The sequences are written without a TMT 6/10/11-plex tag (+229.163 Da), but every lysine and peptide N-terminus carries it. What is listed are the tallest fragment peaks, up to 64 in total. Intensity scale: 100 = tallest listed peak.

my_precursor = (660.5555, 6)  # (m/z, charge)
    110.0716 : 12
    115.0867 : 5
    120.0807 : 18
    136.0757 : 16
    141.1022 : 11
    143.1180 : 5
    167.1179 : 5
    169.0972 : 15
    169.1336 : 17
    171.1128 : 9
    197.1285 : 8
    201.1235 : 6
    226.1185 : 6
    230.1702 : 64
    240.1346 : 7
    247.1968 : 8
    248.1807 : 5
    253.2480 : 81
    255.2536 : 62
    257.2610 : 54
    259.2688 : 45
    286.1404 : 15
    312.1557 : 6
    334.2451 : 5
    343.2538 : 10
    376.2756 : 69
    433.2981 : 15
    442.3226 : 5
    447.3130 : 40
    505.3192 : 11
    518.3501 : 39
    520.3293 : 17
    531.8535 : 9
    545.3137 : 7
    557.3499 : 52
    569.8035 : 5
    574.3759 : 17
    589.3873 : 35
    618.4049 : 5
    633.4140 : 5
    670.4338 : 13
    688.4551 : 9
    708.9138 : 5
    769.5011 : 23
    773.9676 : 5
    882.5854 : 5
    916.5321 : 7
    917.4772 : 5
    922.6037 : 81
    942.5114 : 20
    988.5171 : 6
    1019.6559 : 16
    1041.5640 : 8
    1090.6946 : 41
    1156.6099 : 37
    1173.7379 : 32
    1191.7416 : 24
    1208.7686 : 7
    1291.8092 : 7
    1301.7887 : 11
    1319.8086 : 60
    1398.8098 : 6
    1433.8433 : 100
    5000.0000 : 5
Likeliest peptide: RIPVINPATQNIIGDIPAATKEDVDVAVAAAK [fairly confident, 90%]
PTMs: only the fixed ones; Explained intensity: 54%; Protein's organism: Pisum sativum; Precursor neutral mass: 3957.289 Da
Identified fragments: [(1433.84, "b11"), (922.60, "b6"), (376.28, "y1"), (230.17, "tag ion"), (1319.81, "b10"), (1090.69, "b8"), (447.31, "y2"), (518.35, "y3"), (589.39, "y4"), (1173.74, "b9-H2O"), (1191.74, "b9"), (169.13, "int. PV-CO"), (1019.66, "b7"), (286.14, "int. IGD"), (169.10, "int. PA"), (1301.79, "b10-H2O"), (141.10, "int. PA-CO"), (171.11, "int. IG"), (688.46, "y5"), (197.13, "int. PV"), (240.13, "int. PAA"), (916.53, "b15++"), (1291.81, "a10"), (708.91, "b11-NH3++"), (773.97, "b12++"), (143.12, "int. IG-CO")]

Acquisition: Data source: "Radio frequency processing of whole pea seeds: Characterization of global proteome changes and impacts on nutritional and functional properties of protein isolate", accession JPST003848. The sample originates from Lathyrus oleraceus subsp. oleraceus. Recorded for this sample: material: seed protein isolate. Digestion of the proteins employed trypsin. Acquired on Q Exactive.